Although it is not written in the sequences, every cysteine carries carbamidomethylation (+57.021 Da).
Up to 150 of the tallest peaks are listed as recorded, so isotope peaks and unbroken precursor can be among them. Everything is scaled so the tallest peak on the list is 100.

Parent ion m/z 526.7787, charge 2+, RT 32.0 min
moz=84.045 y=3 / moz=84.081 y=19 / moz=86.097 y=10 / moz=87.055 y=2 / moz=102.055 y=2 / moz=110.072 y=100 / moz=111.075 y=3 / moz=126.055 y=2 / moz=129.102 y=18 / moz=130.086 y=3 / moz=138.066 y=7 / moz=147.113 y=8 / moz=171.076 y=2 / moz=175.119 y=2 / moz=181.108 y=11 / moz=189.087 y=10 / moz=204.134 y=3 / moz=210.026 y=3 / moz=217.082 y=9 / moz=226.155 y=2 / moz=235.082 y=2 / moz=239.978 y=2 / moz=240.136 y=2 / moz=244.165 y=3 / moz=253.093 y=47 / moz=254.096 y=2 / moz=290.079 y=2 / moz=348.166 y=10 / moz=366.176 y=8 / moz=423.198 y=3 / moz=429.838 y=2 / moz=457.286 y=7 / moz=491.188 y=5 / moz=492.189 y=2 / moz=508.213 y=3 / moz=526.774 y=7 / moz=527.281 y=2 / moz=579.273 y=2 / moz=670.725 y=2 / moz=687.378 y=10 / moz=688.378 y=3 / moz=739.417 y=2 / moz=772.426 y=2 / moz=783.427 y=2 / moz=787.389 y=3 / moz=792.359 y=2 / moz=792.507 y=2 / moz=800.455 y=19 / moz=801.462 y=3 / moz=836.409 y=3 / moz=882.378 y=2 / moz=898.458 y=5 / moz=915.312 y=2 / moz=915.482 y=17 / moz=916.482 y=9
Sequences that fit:
#1 HDITEGRPK (confidence 0.99)
PTMs: none
Chemical formula: C44H73N15O15
Calculated monoisotopic mass: 1051.5411 Da
Precursor error: +1.7 ppm
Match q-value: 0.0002
Observed mass: 1051.543 Da
Stretches of unproven order: T4-E5, G6-R7
Fragment assignments: Imm-E-18 at 84.045, Imm-K-17 at 84.081, Imm-L/I at 86.097, Imm-E at 102.055, Imm-H at 110.072, Imm-H+i at 111.075, y1-18 at 129.102, y1-17 at 130.086, y1 at 147.113, y2-18 at 226.155, b2-18 at 235.082, y2 at 244.165, b2 at 253.093, b2+i at 254.096, b3-18 at 348.166, b3 at 366.176, y4 at 457.286, precursor(2+) at 526.774, y6 at 687.378, y6+i at 688.378, y7-17 at 783.427, b7-17 at 792.359, y7 at 800.455, y7+i at 801.462, y8-17 at 898.458, y8 at 915.482, y8+i at 916.482

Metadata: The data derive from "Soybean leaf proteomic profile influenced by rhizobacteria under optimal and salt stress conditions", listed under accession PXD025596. Species: Glycine max. Recorded for this sample: material: leaf; setting: growth chamber, vermiculite; time: 28 days after planting. Proteolysis: trypsin. The mass spectrometer was Q Exactive HF.